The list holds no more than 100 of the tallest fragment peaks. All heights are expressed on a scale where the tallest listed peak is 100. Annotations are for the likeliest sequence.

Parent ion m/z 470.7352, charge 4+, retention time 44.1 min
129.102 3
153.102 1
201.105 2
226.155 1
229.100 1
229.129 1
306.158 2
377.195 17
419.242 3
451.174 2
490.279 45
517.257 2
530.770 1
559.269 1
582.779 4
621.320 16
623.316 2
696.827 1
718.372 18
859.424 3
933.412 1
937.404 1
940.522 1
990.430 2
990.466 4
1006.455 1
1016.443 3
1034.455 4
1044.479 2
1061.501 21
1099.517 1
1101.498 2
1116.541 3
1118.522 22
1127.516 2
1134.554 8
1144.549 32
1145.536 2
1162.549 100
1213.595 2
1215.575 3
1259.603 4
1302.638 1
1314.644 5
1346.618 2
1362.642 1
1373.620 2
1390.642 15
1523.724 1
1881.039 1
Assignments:
y3 +MRA: 377.20
y4 +L: 490.28
y5 +M: 621.32
y6 +P: 718.37
y13: 1523.72
b2 +KP: 226.16
b7: 859.42
b8 +M: 990.47
b9 +A: 1061.50
b10 +T: 1162.55
b11 +P: 1259.60
b12 +M: 1390.64
y2-NH3: 229.13
b9-NH3: 1044.48
b10-H2O: 1144.55
b12-NH3: 1373.62
a10: 1134.55
a12: 1362.64
int. PM-CO: 201.11
int. PM: 229.10
Putative peptide: KPMSQMRMATPMLMRA, probability 99%
Intensity explained: 78%
Measured neutral mass: 1878.912 Da

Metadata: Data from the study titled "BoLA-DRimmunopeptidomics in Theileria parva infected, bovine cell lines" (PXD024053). The origin of the sample is Bos taurus. Measurement was carried out with no protease digestion.